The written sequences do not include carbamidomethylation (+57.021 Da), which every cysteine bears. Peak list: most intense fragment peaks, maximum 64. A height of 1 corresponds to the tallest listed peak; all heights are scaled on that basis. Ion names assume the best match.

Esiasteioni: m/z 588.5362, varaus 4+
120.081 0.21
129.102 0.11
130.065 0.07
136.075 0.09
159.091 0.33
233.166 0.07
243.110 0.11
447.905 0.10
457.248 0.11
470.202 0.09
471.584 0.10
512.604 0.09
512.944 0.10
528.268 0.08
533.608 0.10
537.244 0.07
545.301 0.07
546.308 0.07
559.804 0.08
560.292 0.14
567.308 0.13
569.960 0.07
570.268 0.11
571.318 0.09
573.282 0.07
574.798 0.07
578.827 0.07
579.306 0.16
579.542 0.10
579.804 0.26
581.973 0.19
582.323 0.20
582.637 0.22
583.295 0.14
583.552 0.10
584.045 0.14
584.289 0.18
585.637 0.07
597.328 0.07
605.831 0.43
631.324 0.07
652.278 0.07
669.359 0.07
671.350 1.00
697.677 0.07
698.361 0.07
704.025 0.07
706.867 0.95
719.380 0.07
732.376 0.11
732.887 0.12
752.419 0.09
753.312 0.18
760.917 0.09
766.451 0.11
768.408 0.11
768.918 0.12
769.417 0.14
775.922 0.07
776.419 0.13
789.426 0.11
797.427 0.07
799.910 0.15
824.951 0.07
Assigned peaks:
- 605.831: y10++
- 671.350: y11++
- 447.905: y11+++
- 706.867: y12++
- 471.584: y12+++
- 799.910: y13++
- 533.608: y13+++
- 243.110: b2+
- 537.244: b4+
- 652.278: b5+
- 753.312: b6+
- 597.328: y10-NH3++
- 698.361: y12-NH3++
- 584.045: precursor-H2O++++
- 584.289: precursor-NH3++++
- 120.081: imm F
- 159.091: imm W
Proposed peptide: NQFFDTWAMNDDTVLKHLR
Chance of being right: 0.90
Other possibilities: none found
Formula: C105H155N29O31S; Matched intensity: 47%; Measured neutral mass: 2350.116 Da; Residues whose order the peaks leave open: N1-Q2, N10-R19

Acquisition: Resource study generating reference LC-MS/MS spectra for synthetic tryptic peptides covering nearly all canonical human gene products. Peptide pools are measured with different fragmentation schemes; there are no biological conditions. Sample conditions: run type: standard. The fragments were produced by HCD. Origin: chemical peptide synthesis.